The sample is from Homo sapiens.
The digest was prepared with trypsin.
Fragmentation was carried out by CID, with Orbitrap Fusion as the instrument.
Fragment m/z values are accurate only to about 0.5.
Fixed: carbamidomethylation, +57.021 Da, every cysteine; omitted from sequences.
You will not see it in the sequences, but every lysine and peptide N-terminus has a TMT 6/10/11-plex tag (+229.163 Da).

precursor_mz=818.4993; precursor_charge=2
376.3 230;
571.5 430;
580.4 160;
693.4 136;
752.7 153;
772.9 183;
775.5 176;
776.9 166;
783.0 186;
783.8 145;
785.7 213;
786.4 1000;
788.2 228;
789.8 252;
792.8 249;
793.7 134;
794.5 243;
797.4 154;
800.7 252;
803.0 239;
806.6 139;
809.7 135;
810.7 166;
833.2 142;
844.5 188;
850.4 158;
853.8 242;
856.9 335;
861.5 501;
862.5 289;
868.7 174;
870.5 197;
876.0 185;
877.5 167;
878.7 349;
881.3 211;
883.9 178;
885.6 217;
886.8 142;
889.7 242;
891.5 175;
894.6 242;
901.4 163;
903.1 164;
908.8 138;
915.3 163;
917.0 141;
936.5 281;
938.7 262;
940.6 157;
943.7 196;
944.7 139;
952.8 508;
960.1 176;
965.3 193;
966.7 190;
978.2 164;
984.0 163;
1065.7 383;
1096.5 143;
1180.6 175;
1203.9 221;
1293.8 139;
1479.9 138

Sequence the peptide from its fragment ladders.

Precursor m/z 818.4993, charge 2+, neutral mass 1634.984 Da.

With water plus a proton (19.018) as the starting point, the y ladder from the C-terminus reads:
y1 376.3: +357.3 = K(+229.16)
y3 580.4: +204.1 = a gap (could be F + G, or G + M(+15.99), in either order)
y4 693.4: +113.0 = L/I
y5 792.8: +99.4 = V
y6 952.8: +160.0 = C(+57.02)
y7 1065.7: +112.9 = L/I
y8 1180.6: +114.9 = D
y9 1293.8: +113.2 = L/I
From the last y ion to the whole peptide (MH+): 342.2 = L/I with the terminal +229.16

Start at 1.007 (a proton) and follow the b series from the N-terminus:
b 571.5: +570.5 = an unread stretch
b 844.5: +273.0 = a gap (could be C(+57.02) + L/I, or S + W, in either order)
b 943.7: +99.2 = V
b 1203.9: +260.2 = a gap (could be E + M, or F + L/I, or L/I + M(+15.99), or P + Y, in either order)
From the last b ion to the whole peptide (MH+ - H2O): 414.1 = a gap (could be G + K(+229.16), in either order)

b 1203.9 plus y 580.4 differs from the neutral mass plus two protons by 147.3 = F
b 1203.9 plus y 376.3 differs from the neutral mass plus two protons by 56.8 = G

Record: peptide ILDLCVLFGK, matched; mass 1634.984 Da, calculated. The ladders do not distinguish L from I.

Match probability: 99%
Assignments: 376.3 y1; 580.4 y3; 693.4 y4; 792.8 y5; 952.8 y6; 1065.7 y7; 1180.6 y8; 1293.8 y9; 571.5 b3; 844.5 b5; 943.7 b6; 1203.9 b8; 809.7 p-H2O^2; 793.7 y5 13C; 944.7 b6 13C